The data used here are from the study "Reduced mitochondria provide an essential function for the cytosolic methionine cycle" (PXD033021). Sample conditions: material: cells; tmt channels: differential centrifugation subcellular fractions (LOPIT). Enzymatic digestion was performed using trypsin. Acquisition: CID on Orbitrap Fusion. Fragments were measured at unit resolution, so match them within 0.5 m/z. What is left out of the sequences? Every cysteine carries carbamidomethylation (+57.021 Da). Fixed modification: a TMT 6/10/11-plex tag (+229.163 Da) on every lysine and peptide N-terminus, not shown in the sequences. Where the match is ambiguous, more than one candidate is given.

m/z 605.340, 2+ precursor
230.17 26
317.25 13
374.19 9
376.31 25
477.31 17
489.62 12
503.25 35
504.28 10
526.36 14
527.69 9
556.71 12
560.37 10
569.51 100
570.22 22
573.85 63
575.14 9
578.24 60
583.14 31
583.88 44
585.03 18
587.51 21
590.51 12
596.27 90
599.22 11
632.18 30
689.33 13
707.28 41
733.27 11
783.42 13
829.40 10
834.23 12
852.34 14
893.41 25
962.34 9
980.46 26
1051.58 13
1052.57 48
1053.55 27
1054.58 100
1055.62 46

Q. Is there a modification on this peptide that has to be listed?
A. Negative.

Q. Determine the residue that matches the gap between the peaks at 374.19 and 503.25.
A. Taking the difference yields 129.06, in agreement with glutamate (E), residue mass 129.04.

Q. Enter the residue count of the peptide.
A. It contains 7 residues.

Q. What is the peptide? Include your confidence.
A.
  SGEETTK (0.99)

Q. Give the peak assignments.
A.
376.31 → y1
477.31 → y2
578.24 → y3
707.28 → y4
893.41 → y6
317.25 → b1
374.19 → b2
503.25 → b3
632.18 → b4
733.27 → b5
834.23 → b6
560.37 → y3-H2O
689.33 → y4-H2O
596.27 → parent-H2O++
504.28 → b3 isotope

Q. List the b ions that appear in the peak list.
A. b1, b2, b3, b4, b5 and b6.